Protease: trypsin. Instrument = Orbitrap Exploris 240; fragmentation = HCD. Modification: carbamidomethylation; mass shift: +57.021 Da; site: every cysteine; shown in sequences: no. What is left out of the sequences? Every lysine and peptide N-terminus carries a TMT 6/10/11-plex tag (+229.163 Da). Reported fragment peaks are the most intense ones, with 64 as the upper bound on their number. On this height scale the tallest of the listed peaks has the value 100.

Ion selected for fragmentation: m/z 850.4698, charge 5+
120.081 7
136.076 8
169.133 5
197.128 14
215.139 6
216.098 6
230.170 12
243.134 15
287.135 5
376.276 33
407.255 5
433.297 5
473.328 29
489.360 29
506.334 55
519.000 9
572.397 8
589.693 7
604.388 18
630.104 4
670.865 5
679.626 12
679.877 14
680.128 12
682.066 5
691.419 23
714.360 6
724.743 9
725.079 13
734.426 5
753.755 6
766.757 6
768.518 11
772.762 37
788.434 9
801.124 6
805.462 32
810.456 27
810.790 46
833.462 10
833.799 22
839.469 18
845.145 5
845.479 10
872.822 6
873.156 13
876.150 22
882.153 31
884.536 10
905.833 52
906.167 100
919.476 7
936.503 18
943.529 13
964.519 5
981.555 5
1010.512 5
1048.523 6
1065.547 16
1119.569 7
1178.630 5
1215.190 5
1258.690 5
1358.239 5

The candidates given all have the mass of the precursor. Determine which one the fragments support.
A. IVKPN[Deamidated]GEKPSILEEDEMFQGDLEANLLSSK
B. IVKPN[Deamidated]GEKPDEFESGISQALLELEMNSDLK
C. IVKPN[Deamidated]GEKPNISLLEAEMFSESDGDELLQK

(B)

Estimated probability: 95%
Annotated peaks: imm. F (120.081); int(LE-CO) (215.139); int(SQ) (216.098); intact tag (230.170); int(LE) (243.134); int(SQA) (287.135); y1 (376.276); y2 (489.360); b5 2+ (506.334); b8 3+ (519.000); b10 3+ (589.693); y3 (604.388); y4 (691.419); b13 3+ (724.743); b13 3+ isotope (725.079); b14 3+ (753.755); b15 3+ (772.762); y5-NH3 (788.434); y5 (805.462); b16 3+ (810.456); b16 3+ isotope (810.790); b17 3+ (839.469); b18 3+ (882.153); b19 3+ (905.833); b19 3+ isotope (906.167); y6-NH3 (919.476); y6 (936.503); b20 3+ (943.529); y7-NH3 (1048.523); y7 (1065.547); y8 (1178.630); b16 2+ (1215.190); b17 2+ (1258.690); b19 2+ (1358.239)